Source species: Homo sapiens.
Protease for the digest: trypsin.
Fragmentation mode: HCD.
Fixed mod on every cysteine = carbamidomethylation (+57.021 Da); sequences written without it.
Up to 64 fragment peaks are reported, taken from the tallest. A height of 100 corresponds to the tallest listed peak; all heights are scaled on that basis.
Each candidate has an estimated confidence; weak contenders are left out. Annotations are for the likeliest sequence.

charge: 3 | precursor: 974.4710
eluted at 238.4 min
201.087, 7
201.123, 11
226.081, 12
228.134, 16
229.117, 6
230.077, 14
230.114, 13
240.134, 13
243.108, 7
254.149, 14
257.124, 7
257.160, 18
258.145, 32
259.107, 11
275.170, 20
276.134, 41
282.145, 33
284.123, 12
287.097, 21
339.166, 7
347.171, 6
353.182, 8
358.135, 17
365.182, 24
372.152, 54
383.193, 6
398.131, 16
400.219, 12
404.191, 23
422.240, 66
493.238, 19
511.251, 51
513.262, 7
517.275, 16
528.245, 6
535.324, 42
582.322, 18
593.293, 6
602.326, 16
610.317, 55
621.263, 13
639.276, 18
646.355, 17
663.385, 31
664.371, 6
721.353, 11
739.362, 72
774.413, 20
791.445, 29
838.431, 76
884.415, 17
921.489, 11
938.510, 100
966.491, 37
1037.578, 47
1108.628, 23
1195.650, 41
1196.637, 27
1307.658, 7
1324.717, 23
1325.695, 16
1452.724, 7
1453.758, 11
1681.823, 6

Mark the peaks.
int AE at 201.087 | int VE-CO at 201.123 | int QV at 228.134 | int VE at 229.117 | int ND at 230.077 | int TQ at 230.114 | int QN at 243.108 | int QQ at 257.124 | y2-H2O at 257.160 | y2-NH3 at 258.145 | y2 at 275.170 | int FQ at 276.134 | int PPS at 282.145 | int NDG at 287.097 | int QND at 358.135 | b3 at 372.152 | int PPST at 383.193 | int FQQ at 404.191 | y3 at 422.240 | int PPSTQ at 511.251 | int FQQL at 517.275 | y4 at 535.324 | int PPSTQV at 610.317 | b6-H2O at 639.276 | y5-NH3 at 646.355 | y5 at 663.385 | y6-NH3 at 774.413 | y6 at 791.445 | b8 at 884.415 | y7-NH3 at 921.489 | y7 at 938.510 | y8 at 1037.578 | y9 at 1108.628 | y10 at 1195.650 | y11-NH3 at 1307.658 | y15 at 1681.823

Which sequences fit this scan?
[-17.0265]-QYPPSTQVEVQNDGAESAVFQQLFQK (99%)

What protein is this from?
Villin-1 (VIL1, P09327), residues 323 to 348.

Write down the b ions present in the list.
b3 and b8.

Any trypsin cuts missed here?
Zero.